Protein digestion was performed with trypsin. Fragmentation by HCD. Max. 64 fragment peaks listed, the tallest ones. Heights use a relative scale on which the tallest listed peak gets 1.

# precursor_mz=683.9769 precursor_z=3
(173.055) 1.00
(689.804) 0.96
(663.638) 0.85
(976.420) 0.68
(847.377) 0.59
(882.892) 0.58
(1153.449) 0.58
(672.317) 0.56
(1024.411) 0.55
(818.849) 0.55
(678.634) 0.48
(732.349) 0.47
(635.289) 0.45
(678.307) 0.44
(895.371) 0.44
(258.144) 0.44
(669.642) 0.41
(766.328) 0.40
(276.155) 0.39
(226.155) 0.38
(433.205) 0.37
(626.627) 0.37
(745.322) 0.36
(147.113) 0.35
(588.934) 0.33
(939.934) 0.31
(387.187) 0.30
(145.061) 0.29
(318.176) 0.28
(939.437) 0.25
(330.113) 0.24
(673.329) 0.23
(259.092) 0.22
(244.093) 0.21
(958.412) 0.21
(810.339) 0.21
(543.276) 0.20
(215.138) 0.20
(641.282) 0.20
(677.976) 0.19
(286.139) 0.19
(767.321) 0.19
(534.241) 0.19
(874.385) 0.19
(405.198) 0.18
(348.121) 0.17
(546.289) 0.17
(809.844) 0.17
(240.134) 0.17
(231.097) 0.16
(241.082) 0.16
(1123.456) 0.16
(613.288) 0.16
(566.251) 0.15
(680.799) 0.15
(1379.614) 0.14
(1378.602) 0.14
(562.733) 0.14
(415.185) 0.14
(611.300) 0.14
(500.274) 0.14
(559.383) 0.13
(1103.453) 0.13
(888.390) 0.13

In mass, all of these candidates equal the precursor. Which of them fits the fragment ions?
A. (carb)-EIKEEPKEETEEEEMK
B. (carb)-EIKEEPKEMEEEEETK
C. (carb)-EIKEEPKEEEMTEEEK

The answer is C.

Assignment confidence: 0.99
Labelled peaks:
  145.061 a1
  147.113 y1
  173.055 b1
  226.155 int(PK)
  231.097 int(TE)
  241.082 int(EE-H2O)
  258.144 a2
  259.092 int(EE)
  276.155 y2
  286.139 b2
  387.187 y3-H2O
  405.198 y3
  500.274 int(IKEE)
  534.241 y4
  543.276 b4
  588.934 y14^3
  626.627 y15^3
  635.289 y5
  641.282 y10^2
  672.317 b5
  677.976 parent-H2O^3
  678.307 parent-NH3^3
  680.799 y11-H2O^2
  689.804 y11^2
  745.322 y12-H2O^2
  766.328 y6
  809.844 y13-H2O^2
  810.339 y13-NH3^2
  818.849 y13^2
  874.385 y14-NH3^2
  882.892 y14^2
  895.371 y7
  939.437 y15^2
  939.934 y15^2 isotope
  1024.411 y8
  1153.449 y9
  1378.602 y11
  1379.614 y11 isotope